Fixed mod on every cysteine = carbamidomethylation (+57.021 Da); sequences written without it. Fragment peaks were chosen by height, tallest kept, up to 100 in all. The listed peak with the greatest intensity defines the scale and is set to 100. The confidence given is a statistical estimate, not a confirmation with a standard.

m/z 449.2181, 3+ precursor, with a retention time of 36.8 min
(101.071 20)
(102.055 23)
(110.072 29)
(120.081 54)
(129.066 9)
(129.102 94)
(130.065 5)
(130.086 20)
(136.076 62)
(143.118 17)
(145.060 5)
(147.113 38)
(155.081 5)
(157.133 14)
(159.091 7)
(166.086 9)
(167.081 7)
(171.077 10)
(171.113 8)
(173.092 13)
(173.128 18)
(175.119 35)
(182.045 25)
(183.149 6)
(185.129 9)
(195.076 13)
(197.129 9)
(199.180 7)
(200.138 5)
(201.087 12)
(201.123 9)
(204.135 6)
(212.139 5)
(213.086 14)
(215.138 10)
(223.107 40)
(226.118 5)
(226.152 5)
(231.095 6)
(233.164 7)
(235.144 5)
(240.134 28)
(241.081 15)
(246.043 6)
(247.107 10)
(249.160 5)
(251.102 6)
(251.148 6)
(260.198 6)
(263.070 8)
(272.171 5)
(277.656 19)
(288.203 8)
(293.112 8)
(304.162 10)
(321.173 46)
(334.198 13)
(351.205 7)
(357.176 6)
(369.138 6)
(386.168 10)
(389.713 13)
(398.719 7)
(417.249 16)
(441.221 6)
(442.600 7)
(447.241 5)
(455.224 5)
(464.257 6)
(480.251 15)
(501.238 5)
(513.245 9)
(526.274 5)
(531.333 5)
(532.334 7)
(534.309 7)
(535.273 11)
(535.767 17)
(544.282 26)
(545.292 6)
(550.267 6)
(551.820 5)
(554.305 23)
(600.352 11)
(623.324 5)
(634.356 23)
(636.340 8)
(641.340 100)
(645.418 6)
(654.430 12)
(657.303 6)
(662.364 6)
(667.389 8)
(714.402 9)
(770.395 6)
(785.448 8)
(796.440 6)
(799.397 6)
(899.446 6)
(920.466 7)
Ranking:
* EEQYEIHIER (99%)
Mods: none | Theoretical neutral mass: 1344.6310 Da | Precursor mass error: +1.1 ppm | Bonds covered: 8 of 9 | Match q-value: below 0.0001 | Measured neutral mass: 1344.632 Da
Peak identities: y1 175.119 | y2 304.162 | y3 417.249 | y4 554.305 | y4(2+) 277.656 | y5 667.389 | y5(2+) 334.198 | y6(2+) 398.719 | y7(2+) 480.251 | y8(2+) 544.282 | y6-H2O(2+) 389.713 | y8-H2O(2+) 535.273 | y8-NH3(2+) 535.767 | b2-H2O 241.081 | b3-H2O 369.138 | a1 102.055 | a2 231.095 | imm. Q 101.071 | imm. H 110.072 | imm. Y 136.076

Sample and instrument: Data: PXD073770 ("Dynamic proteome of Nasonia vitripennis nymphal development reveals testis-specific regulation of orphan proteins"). The sample originates from Nasonia vitripennis. Proteomic profiling of heads, legs and testes of Nasonia vitripennis males across four successive pupal stages (white, red-eyed white, bicolor, black nymph), with a focus on testis differentiation. Each tissue and stage was sampled as three independent pools of 64 wasps. Protease for the digest: trypsin. Data were collected on Q Exactive HF.